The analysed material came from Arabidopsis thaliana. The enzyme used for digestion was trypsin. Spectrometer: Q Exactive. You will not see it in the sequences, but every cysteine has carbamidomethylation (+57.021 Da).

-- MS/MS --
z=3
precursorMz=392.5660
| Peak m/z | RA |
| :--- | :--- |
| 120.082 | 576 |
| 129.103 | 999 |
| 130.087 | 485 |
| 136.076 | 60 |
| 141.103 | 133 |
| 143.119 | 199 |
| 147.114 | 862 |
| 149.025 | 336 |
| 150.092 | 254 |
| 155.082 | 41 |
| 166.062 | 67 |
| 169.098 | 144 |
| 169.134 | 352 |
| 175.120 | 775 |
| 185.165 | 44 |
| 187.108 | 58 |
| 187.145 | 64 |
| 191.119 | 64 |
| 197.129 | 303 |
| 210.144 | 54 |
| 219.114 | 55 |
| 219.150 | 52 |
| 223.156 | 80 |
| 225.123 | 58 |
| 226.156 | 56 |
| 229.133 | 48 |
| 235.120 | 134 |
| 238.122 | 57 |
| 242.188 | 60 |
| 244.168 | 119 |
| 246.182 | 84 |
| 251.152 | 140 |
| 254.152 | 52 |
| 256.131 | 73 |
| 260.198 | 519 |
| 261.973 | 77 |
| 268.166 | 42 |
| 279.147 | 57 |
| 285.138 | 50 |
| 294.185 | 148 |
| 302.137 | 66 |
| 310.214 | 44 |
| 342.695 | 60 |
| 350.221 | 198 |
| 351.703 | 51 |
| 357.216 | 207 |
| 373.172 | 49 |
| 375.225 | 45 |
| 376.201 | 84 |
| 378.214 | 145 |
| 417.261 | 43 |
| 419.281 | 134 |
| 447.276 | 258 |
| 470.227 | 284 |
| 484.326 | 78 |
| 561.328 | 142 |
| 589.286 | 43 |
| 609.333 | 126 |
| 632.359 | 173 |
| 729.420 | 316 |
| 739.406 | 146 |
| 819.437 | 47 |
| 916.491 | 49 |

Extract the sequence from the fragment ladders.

Precursor m/z 392.5660, charge 3+, neutral mass 1174.676 Da.

The y-ion series, read from the C-terminus, with a start of 19.018 (water plus a proton):
y1 147.114: +128.096 = K
y2 260.198: +113.084 = L/I
y3 375.225: +115.027 = D
y5 561.328: +186.103 = perhaps S + V (order unknown)
y6 632.359: +71.031 = A
y7 729.420: +97.061 = P
Gap between the last y ion and the whole peptide (MH+): 446.26 = unidentified residues

Series: b; read from: N-terminus; start: a proton (1.007):
b2 197.129: +196.122 = perhaps P + V (order unknown)
b3 310.214: +113.085 = L/I
b4 447.276: +137.062 = H
b 916.491: +469.215 = unidentified residues
Gap between the last b ion and the whole peptide (MH+, less water): 241.18 = perhaps K + L/I (order unknown)

These singly charged ions give only part of the sequence: (196.122 Da)LHPA(186.103 Da)DLK. Mass does not tell L from I, so L stands for either.

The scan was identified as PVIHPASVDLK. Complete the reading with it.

PV accounts for the 196.122 gap (calc. 196.121).
SV accounts for the 186.103 gap (calc. 186.100).
Peptide mass: 1174.671 Da (calculated).

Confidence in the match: confident
Annotated peaks:
| m/z | ion |
|---|---|
| 129.103 | y1-H2O |
| 130.087 | y1-NH3 |
| 147.114 | y1 |
| 169.134 | a2 |
| 197.129 | b2 |
| 238.122 | int(PAS-H2O) |
| 242.188 | y2-H2O |
| 256.131 | int(PAS) |
| 260.198 | y2 |
| 302.137 | int(SVD) |
| 310.214 | b3 |
| 342.695 | b7-H2O++ |
| 350.221 | int(VIH) |
| 351.703 | b7++ |
| 357.216 | y3-H2O |
| 373.172 | int(ASVD) |
| 375.225 | y3 |
| 419.281 | a4 |
| 447.276 | b4 |
| 470.227 | int(PASVD) |
| 561.328 | y5 |
| 632.359 | y6 |
| 729.420 | y7 |
| 916.491 | b9 |